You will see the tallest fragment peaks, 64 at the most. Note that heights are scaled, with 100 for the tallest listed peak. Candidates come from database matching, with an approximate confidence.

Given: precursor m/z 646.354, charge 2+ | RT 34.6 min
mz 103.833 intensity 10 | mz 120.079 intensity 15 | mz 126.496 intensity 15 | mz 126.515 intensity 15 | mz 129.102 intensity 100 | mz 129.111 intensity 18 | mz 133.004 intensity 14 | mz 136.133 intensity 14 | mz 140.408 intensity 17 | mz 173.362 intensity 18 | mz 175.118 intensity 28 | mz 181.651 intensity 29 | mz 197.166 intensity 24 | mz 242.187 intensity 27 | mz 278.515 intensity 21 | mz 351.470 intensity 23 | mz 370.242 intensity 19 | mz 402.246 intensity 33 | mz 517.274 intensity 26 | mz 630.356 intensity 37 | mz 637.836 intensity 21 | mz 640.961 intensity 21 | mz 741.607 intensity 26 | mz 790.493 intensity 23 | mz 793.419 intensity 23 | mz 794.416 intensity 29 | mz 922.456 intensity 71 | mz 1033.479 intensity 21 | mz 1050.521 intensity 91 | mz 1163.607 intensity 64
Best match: KLQEYLDQVR
How sure: very strong
Chemical formula: C57H94N16O18 | Matched intensity: 49% | Order not shown by the fragments: Q8-V9
Assignments: 175.118 = y1, 242.187 = b2, 370.242 = b3, 402.246 = y3, 517.274 = y4, 630.356 = y5, 637.836 = prec-NH3++, 793.419 = y6, 922.456 = y7, 1050.521 = y8, 1163.607 = y9

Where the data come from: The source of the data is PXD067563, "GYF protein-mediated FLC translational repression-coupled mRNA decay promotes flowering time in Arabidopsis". This one is from Arabidopsis thaliana. Recorded for this sample: material: seedlings; time: 1 week old; genotype: wild type; treatment: GFP-Trap pull-down; extract: GFP-Trap immunoprecipitate, on-bead digest. Digestion protease: trypsin. Mass spectrometer Orbitrap Eclipse, fragmentation HCD.